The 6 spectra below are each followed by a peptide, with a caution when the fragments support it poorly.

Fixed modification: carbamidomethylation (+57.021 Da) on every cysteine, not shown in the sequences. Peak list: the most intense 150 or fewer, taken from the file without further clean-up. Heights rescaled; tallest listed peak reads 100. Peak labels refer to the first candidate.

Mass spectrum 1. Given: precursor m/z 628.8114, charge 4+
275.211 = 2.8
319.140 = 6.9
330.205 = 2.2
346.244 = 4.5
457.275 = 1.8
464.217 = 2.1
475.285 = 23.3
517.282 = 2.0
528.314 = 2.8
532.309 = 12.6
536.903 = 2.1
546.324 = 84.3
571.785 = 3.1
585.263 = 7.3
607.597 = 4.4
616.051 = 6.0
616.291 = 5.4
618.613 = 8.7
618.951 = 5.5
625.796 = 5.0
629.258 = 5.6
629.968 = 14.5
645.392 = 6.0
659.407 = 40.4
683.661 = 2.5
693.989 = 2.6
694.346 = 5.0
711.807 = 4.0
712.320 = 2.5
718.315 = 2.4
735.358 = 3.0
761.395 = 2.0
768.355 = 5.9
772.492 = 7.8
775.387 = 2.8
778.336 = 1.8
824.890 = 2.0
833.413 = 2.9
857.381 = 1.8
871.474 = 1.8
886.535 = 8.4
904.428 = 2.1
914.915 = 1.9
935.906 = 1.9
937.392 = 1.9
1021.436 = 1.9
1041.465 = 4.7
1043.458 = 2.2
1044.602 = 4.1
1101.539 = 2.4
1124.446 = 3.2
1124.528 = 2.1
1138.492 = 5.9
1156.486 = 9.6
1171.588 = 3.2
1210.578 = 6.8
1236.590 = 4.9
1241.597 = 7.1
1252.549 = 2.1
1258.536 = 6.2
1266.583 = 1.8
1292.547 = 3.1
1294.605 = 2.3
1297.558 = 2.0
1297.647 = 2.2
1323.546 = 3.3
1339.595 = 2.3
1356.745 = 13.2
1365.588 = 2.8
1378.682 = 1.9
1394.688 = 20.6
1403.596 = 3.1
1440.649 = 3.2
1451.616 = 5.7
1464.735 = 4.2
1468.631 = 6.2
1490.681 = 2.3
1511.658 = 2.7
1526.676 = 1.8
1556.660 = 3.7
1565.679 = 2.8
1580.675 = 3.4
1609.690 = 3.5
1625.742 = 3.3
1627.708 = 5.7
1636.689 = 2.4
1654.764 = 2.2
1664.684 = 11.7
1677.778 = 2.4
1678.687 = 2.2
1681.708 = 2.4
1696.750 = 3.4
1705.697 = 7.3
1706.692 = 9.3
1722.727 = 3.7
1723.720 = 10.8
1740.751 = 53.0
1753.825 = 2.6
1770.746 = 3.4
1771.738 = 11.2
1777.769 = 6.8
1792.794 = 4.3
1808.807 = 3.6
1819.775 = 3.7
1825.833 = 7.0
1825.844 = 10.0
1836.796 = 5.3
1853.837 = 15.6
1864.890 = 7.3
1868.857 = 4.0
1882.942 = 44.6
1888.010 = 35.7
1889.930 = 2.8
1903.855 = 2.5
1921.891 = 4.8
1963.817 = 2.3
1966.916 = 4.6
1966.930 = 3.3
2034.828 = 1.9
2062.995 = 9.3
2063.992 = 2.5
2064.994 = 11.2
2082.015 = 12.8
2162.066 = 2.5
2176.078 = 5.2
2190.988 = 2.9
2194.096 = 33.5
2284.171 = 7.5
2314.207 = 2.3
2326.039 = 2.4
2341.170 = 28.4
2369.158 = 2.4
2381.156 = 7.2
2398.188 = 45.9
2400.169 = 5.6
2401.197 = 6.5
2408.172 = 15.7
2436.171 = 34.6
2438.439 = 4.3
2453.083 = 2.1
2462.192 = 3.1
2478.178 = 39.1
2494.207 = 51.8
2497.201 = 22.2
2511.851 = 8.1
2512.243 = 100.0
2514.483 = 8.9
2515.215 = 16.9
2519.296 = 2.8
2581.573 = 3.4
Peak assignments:
| m/z | ion |
|---|---|
| 346.24 | y3 +AKK |
| 475.29 | y4 +E |
| 546.32 | y5 +A |
| 659.41 | y6 +L |
| 330.21 | y6²⁺ |
| 772.49 | y7 +L |
| 886.54 | y8 +N |
| 1044.60 | y10 +SA |
| 1356.75 | y13 +PSQ |
| 694.35 | y19³⁺ |
| 2194.10 | y20 +I |
| 2341.17 | y21 +F |
| 2398.19 | y22 +G |
| 319.14 | b3 +NGF |
| 1041.47 | b9 |
| 1156.49 | b10 +D |
| 1468.63 | b13 +PSQ |
| 778.34 | b14²⁺ +S |
| 1740.75 | b16 +AN |
| 1853.84 | b17 +L |
| 1966.92 | b18 +L |
| 457.28 | y4-H2O |
| 528.31 | y5-H2O |
| 2063.00 | y19-H2O |
| 2176.08 | y20-H2O |
| 2381.16 | y22-NH3 |
| 871.47 | b8-NH3 |
| 1138.49 | b10-H2O |
| 1323.55 | b12-NH3 |
| 1451.62 | b13-NH3 |
| 1609.69 | b15-NH3 |
| 1722.73 | b16-H2O |
| 1723.72 | b16-NH3 |
| 1836.80 | b17-NH3 |
| 1440.65 | a13 |
| 1825.83 | a17 |
| 2512.24 | precursor |
| 585.26 | int PSQSAN |
| 2063.99 | y19-H2O isotope |
Leading candidate: NGFIQSLKDDPSQSANLLAEAKK and a calcium ion in place of two protons (+37.947 Da), position not fixed by the fragments
Confidence: good, 90%
Other candidates: none

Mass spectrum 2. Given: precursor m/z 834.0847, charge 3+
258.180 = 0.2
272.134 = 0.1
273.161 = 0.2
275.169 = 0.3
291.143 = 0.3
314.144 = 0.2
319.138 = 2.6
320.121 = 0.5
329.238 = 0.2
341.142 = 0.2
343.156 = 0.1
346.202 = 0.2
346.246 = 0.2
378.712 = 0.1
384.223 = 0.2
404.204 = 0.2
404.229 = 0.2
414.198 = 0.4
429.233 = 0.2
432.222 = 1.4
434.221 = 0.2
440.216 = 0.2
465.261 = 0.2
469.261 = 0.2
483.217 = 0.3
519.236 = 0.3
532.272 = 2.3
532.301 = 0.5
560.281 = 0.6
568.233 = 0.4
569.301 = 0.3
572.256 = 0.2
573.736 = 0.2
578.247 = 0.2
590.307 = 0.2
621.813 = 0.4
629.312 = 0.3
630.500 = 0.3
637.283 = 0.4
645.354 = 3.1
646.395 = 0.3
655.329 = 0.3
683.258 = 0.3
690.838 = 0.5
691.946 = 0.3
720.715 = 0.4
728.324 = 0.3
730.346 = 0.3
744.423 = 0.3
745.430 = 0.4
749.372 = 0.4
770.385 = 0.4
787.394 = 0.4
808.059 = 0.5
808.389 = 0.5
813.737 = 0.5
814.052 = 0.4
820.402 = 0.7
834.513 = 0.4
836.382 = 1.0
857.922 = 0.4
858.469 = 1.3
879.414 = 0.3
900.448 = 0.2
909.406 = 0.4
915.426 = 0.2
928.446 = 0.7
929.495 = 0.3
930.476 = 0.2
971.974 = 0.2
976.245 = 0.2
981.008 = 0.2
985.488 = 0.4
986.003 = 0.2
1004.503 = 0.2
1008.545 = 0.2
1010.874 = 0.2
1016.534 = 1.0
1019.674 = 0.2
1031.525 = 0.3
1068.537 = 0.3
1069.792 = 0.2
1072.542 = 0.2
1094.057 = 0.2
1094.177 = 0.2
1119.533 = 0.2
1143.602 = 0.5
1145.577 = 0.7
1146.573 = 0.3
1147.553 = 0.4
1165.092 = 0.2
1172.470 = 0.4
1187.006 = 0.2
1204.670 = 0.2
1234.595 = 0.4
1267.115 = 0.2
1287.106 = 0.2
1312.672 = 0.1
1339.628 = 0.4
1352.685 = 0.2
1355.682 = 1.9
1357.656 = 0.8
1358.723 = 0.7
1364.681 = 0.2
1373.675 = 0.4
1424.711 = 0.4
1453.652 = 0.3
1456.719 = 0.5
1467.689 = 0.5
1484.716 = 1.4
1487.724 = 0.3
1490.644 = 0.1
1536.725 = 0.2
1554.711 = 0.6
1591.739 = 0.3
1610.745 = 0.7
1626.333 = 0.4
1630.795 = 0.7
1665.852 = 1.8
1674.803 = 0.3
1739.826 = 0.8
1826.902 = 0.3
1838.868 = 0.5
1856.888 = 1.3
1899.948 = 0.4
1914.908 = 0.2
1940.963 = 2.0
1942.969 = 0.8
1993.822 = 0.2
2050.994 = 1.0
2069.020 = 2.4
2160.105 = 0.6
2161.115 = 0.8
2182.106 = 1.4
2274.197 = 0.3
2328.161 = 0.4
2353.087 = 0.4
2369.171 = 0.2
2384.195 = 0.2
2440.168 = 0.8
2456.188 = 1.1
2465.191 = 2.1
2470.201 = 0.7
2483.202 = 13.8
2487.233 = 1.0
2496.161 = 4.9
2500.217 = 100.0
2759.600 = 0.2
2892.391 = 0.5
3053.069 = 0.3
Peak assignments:
| m/z | ion |
|---|---|
| 346.25 | y3 +AKK |
| 1358.72 | y13 |
| 1940.96 | y18 |
| 2069.02 | y19 +Q |
| 2182.11 | y20 +I |
| 1165.09 | y21²⁺ +F |
| 432.22 | b4 |
| 560.28 | b5 +Q |
| 258.18 | y2-NH3 |
| 2050.99 | y19-H2O |
| 2369.17 | y22-NH3 |
| 629.31 | b6-H2O |
| 291.14 | a3 |
| 404.23 | a4 |
Leading candidate: NGFIQSLKDDPSQSTNVLGEAKK + an aluminium ion in place of three protons (+23.958 Da) (site open)
Confidence: tentative, 40%
Other candidates: something else (tentative, 60%)

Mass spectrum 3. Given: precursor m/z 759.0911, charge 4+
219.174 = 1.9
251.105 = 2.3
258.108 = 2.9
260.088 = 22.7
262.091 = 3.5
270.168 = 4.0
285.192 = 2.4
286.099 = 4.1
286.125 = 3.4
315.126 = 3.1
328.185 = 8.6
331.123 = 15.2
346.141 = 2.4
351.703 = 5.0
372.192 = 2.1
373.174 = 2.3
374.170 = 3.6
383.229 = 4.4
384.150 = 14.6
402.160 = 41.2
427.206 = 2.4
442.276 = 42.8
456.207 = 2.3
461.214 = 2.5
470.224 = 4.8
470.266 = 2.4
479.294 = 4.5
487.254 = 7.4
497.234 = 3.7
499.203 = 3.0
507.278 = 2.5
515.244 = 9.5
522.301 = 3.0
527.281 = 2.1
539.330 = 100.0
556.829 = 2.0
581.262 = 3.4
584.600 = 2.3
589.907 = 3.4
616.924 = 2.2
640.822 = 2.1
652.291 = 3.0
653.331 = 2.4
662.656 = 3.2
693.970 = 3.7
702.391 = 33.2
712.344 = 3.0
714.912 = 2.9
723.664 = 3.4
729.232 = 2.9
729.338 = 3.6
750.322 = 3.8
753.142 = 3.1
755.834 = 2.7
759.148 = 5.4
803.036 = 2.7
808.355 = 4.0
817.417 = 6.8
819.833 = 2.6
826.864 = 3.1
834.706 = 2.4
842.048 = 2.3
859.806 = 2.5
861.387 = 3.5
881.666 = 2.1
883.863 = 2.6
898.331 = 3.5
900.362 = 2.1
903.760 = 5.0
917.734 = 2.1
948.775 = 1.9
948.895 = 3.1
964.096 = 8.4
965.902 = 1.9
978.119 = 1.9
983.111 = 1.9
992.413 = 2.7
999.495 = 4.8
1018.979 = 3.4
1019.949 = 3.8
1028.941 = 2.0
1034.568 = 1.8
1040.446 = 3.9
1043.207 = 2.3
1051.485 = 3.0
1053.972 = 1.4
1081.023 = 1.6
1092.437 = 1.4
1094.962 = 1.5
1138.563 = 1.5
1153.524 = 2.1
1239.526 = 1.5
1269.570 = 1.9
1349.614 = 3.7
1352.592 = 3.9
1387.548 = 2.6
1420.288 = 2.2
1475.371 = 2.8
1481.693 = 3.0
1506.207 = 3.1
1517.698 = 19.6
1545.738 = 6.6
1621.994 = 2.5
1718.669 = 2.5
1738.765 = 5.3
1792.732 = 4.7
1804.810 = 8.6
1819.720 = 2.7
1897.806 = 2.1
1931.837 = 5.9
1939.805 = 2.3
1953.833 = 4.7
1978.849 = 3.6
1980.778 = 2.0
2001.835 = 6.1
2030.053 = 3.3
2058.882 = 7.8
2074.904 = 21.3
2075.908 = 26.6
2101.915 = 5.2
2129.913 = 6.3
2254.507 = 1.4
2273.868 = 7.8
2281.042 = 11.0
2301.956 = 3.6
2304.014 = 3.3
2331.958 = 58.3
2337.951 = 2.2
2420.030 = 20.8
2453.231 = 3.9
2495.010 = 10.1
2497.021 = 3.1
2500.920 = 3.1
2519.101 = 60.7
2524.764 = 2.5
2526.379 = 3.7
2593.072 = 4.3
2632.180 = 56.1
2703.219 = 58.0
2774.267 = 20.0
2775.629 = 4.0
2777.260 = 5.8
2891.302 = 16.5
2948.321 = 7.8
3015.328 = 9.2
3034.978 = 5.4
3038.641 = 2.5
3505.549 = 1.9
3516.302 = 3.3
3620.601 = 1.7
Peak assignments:
| m/z | ion |
|---|---|
| 442.28 | y4 |
| 539.33 | y5 +P |
| 270.17 | y5²⁺ |
| 702.39 | y6 +Y |
| 351.70 | y6²⁺ |
| 817.42 | y7 +D |
| 1018.98 | y18²⁺ |
| 2420.03 | y21 +D[Cation:Ca]MV |
| 2519.10 | y22 +V |
| 2632.18 | y23 +I |
| 2703.22 | y24 +A |
| 2774.27 | y25 +A |
| 260.09 | b3 +SGD |
| 331.12 | b4 +A |
| 402.16 | b5 +A |
| 515.24 | b6 +I |
| 898.33 | b9 +VD[Cation:Ca]M |
| 2129.91 | b20 |
| 2331.96 | b22 +SD |
| 2495.01 | b23 +Y |
| 522.30 | y5-NH3 |
| 384.15 | b5-H2O |
| 497.23 | b6-H2O |
| 258.11 | int DAA |
Leading candidate: SGDAAIVDMVPGKPMCVESFSDYPPLGR with a calcium ion in place of two protons (+37.947 Da) (unlocalised)
Confidence: tentative, 40%
Other candidates: something else (tentative, 60%)

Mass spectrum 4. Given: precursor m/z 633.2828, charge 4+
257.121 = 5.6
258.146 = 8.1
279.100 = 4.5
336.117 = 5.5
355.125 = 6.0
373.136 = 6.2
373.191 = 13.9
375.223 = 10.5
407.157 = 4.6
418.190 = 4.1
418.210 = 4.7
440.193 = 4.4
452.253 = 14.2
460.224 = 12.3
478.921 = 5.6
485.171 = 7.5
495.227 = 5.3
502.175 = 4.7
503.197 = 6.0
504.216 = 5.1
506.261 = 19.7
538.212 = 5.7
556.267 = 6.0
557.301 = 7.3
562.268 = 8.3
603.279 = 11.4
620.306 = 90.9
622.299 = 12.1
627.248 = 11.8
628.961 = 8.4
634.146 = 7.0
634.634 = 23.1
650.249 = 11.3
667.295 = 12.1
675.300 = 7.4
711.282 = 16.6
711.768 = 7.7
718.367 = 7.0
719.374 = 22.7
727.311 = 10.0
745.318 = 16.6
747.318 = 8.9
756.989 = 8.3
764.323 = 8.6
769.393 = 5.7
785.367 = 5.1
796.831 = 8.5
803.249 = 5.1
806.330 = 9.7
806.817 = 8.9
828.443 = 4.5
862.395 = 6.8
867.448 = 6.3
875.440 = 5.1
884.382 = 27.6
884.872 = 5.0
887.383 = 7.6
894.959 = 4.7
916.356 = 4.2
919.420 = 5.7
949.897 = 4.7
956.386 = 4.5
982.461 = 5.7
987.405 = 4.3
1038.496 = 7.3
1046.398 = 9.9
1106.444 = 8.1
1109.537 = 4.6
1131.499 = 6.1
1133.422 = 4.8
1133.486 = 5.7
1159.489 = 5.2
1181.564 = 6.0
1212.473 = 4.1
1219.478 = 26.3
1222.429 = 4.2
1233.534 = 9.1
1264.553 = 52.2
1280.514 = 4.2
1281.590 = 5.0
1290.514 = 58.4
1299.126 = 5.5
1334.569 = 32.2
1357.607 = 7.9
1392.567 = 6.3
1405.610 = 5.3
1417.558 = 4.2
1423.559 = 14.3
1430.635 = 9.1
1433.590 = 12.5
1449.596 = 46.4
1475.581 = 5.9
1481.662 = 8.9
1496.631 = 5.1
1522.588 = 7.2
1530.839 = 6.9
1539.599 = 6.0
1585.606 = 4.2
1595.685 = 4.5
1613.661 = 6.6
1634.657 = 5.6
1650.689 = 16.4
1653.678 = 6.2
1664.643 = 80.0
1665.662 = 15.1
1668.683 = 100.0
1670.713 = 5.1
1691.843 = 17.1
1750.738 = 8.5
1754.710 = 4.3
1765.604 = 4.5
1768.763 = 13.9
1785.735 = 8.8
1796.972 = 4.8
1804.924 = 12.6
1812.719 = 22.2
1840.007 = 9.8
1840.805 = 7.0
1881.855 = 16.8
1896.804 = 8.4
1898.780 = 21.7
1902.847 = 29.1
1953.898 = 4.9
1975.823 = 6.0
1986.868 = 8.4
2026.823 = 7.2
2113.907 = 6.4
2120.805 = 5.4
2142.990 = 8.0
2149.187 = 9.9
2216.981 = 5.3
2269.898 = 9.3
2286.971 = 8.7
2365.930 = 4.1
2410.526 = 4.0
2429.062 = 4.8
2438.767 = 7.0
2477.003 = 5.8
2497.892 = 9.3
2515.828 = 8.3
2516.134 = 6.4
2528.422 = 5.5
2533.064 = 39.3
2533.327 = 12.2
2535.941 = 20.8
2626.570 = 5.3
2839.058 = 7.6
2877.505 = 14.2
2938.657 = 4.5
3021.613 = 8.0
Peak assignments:
| m/z | ion |
|---|---|
| 375.22 | y3 +VEK |
| 506.26 | y4 +M |
| 620.31 | y5 +N |
| 719.37 | y6 +V |
| 1038.50 | y9 +GDF |
| 1109.54 | y10 +A |
| 806.33 | y14²⁺ |
| 1668.68 | y15 +G |
| 884.38 | y16²⁺ +V |
| 1896.80 | y17 +E |
| 373.19 | b3 +IMQ |
| 460.22 | b4 +S |
| 862.40 | b8 |
| 919.42 | b9 +G |
| 1219.48 | b11 +YD[Cation:Na] |
| 1290.51 | b12 +A |
| 1664.64 | b16 |
| 258.15 | y2-H2O |
| 603.28 | y5-NH3 |
| 1650.69 | y15-H2O |
| 1750.74 | y16-NH3 |
| 745.32 | b7-H2O |
| 1475.58 | b14-NH3 |
| 2365.93 | b22-H2O |
Leading candidate: IMQSSSEVGYDAMAGDFVNMVEK plus a sodium ion in place of a proton (+21.982 Da), site not determined
Confidence: good, 90%
Other candidates: none

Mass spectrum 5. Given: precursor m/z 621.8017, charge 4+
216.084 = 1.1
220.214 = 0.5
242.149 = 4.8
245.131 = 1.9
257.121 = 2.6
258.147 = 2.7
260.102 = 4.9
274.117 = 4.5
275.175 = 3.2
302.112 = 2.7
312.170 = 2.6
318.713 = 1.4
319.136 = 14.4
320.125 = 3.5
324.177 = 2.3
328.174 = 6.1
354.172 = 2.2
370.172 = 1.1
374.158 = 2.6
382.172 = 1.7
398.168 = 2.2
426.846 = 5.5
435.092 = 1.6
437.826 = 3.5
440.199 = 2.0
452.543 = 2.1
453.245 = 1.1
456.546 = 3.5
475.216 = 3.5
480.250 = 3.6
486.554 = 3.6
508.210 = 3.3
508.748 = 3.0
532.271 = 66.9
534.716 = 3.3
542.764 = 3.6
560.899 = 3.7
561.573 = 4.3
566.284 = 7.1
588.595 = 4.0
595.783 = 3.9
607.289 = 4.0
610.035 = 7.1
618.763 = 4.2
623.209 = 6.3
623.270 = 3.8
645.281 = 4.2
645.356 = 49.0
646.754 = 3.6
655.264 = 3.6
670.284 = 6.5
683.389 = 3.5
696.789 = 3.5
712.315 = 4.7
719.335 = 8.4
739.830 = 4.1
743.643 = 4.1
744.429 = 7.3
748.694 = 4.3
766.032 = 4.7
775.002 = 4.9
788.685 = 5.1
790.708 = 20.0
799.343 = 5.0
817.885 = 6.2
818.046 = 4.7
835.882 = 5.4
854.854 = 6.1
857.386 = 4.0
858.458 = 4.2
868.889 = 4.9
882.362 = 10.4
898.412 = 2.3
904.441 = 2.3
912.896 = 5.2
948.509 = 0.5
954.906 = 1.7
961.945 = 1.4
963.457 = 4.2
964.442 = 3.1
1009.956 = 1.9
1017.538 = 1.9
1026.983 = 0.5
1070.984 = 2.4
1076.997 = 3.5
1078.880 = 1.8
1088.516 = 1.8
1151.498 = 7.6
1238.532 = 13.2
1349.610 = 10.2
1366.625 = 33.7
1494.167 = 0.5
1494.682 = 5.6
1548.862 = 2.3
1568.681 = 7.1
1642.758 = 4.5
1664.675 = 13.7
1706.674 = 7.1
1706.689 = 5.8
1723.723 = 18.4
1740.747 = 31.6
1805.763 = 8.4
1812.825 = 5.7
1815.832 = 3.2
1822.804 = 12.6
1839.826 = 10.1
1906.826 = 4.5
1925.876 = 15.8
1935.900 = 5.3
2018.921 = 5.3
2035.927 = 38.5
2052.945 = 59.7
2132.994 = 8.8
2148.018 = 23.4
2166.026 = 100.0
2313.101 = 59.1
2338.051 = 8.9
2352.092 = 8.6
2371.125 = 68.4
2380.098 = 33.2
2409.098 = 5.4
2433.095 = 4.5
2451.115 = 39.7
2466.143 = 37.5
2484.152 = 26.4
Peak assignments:
| m/z | ion |
|---|---|
| 275.18 | y2 +QK |
| 532.27 | y5 +GEA |
| 645.36 | y6 +L |
| 744.43 | y7 +V |
| 858.46 | y8 +N |
| 2052.95 | y19 |
| 1026.98 | y19²⁺ |
| 2166.03 | y20 +I |
| 2313.10 | y21 +F |
| 790.71 | y22³⁺ +G |
| 319.14 | b3 +NGF |
| 1740.75 | b16 |
| 1839.83 | b17 +V |
| 2338.05 | b22 |
| 258.15 | y2-NH3 |
| 2035.93 | y19-NH3 |
| 2148.02 | y20-H2O |
| 2352.09 | y22-H2O |
| 302.11 | b3-NH3 |
| 618.76 | b11-NH3²⁺ |
| 1723.72 | b16-NH3 |
| 1822.80 | b17-NH3 |
| 1935.90 | b18-NH3 |
| 2484.15 | precursor |
| 242.15 | int IQ |
Leading candidate: NGFIQSLKDDPSQSANVLGEAQK with a potassium ion in place of a proton (+37.956 Da) (unlocalised)
Confidence: tentative, 40%
Other candidates: something else (tentative, 60%)

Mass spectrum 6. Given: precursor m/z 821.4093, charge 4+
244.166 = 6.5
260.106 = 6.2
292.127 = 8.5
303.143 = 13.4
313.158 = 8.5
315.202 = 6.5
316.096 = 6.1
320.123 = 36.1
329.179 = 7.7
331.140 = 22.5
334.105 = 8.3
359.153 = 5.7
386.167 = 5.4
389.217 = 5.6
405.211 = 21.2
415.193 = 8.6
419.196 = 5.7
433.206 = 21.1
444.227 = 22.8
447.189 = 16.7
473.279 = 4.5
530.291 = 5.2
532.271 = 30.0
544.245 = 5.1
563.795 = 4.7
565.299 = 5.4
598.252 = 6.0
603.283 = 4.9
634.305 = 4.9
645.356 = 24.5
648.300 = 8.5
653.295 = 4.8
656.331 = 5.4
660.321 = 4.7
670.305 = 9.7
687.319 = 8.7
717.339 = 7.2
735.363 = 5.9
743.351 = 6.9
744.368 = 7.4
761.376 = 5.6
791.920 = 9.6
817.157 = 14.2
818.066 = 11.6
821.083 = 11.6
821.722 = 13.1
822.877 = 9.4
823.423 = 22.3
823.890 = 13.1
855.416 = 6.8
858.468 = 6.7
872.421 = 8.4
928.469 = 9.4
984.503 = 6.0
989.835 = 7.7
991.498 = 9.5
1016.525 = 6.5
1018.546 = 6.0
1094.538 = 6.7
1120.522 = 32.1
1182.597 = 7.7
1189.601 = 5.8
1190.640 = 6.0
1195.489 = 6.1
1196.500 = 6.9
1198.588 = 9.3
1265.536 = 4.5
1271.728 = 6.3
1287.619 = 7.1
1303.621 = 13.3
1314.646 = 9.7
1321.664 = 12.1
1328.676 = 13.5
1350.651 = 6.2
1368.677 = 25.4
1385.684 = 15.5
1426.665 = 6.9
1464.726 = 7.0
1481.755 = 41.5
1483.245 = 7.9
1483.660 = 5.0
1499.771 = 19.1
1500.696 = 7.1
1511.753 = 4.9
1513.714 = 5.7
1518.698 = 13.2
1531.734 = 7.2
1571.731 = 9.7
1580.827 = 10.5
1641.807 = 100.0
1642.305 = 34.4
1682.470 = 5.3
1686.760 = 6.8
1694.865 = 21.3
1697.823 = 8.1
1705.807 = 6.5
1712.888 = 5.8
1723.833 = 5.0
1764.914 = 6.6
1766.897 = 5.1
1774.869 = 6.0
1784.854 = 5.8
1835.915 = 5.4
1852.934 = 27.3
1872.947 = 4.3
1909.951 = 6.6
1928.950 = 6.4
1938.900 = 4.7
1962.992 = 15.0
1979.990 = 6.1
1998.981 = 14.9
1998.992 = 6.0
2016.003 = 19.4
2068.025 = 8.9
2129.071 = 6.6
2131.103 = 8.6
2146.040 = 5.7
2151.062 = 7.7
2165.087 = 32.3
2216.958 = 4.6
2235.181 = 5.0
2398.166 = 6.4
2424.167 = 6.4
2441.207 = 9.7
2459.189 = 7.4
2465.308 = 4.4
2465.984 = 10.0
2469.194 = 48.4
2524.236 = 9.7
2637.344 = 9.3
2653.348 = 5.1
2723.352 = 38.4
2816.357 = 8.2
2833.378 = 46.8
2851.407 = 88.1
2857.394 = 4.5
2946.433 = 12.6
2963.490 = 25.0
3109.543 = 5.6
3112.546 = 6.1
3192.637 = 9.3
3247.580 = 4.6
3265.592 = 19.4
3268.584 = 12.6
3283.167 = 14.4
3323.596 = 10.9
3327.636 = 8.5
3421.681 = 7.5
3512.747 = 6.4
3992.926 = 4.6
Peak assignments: nothing assigned
Leading candidate: unidentified

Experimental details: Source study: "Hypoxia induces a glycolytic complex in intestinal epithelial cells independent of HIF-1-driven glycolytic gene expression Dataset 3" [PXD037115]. Sample organism: Homo sapiens. The study asks how hypoxia promotes glycolysis beyond HIF-1-driven transcription of glycolytic enzymes. Rate-limiting glycolytic enzymes were immunoprecipitated from Caco-2 intestinal epithelial cells kept in normoxia or hypoxia (1% O2), and their interactomes were analysed by mass spectrometry. Digested with trypsin. Mass spectrometer used: Q Exactive. Multiply charged fragments may be listed at their singly charged m/z, since the data were charge-deconvoluted.